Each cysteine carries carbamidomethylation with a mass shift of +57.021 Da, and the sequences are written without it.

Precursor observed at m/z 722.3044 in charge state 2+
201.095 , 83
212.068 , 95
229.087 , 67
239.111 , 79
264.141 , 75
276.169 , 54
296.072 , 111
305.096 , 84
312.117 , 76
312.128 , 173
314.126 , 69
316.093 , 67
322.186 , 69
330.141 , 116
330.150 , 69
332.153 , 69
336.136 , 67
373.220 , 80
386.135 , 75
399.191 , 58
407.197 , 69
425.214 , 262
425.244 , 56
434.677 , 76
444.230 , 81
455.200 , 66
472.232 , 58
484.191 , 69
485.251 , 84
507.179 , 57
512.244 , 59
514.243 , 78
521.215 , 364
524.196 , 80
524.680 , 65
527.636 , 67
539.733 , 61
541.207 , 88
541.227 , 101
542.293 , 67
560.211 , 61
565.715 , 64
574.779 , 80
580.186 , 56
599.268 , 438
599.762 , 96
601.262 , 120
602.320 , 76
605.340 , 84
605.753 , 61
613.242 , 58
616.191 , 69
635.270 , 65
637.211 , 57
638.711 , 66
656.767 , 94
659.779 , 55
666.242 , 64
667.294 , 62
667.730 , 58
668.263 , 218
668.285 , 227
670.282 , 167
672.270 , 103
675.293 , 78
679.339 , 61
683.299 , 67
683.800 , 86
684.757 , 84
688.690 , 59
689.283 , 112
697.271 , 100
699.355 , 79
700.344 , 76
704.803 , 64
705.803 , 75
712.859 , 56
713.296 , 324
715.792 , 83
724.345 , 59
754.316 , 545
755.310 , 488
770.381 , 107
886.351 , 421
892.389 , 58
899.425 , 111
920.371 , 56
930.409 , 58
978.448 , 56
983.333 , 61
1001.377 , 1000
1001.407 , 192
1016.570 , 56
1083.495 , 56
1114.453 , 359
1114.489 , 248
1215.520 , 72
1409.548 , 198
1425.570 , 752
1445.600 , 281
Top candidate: NNTLDMSFGQ[Deamidated]CR (probable)
Monoisotopic mass: 1442.5918 Da
Intensity explained: 35%
Protein match: UrcA family protein (CCNA_03906, A0A0H3IFN4)
Position in protein: 73-84
Organism: Caulobacter vibrioides
Neutral mass: 1442.594 Da
Order not fixed by the main ion series: G9-R12
Annotation: a2 = 201.095, b2-17 = 212.068, b3-18 = 312.128, b3 = 330.141, b4-18 = 425.214, y7-18^2 = 434.677, y4 = 521.215, b5-17 = 541.227, y11-17^2 = 656.767, y5 = 668.285, b6-17 = 672.270, b6 = 689.283, precursor-18^2 = 713.296, y6 = 755.310, y7 = 886.351, y8 = 1001.377, y9 = 1114.453, y10 = 1215.520

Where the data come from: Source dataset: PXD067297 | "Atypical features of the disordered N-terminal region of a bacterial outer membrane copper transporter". The biological source of the sample is Caulobacter vibrioides NA1000. Recorded for this sample: strain: NA1000; medium: PYE. Proteolytic enzyme: trypsin. Measured on timsTOF Pro.